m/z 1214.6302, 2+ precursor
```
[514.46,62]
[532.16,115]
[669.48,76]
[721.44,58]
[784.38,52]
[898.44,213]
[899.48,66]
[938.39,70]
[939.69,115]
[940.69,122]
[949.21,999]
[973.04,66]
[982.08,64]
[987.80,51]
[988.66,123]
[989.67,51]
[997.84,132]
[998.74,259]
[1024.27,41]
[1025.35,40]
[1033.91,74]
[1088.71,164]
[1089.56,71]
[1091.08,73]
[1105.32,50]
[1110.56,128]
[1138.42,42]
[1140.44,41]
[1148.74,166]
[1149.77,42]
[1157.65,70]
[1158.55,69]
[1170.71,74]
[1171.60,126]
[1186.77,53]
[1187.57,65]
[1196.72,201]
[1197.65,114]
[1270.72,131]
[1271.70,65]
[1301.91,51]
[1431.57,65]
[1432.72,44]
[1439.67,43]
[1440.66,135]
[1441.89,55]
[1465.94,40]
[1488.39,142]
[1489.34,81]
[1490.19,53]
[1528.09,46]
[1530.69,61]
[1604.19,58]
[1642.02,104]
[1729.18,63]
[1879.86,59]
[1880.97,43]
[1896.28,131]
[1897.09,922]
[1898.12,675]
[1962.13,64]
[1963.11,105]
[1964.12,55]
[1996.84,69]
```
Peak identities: 669.48 y5; 784.38 y6 +D; 898.44 y7 +N; 997.84 y8 +V; 1110.56 y9 +I; 1270.72 y10 +C(cam); 1440.66 y12 +GL; 1642.02 y14 +NS; 1897.09 y17 +PAS; 949.21 y17^2; 998.74 y18^2 +V; 532.16 b5; 988.66 b10; 1530.69 b15; 1879.86 y17-NH3; 514.46 b5-H2O; 899.48 y7 M+1; 989.67 b10 M+1; 1271.70 y10 M+1; 1880.97 y17-NH3 M+1; 1898.12 y17 M+1
Candidates, best first:
  TFIAVPASNSGLC(cam)IVNDELFVR(+6) - very high, 99%
Mods: carbamidomethylation on C13 and a heavy SILAC label on R22
Precursor error: -4.3 ppm
Order not fixed by the main ion series: T1-A4, P6-S8, N9-S10, G11-L12, E18-R22

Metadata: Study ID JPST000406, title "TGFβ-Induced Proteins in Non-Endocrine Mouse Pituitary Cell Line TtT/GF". Species sampled: Mus musculus. The sample: strain: TtT/GF; material: cultured cells; silac mix: vehicle (light) and TGFβ (heavy); fraction: fraction 4. Peptides were generated by digestion with trypsin. The experiment used LTQ Orbitrap as its mass spectrometer. Fragments were measured at unit resolution, so match them within 0.5 m/z.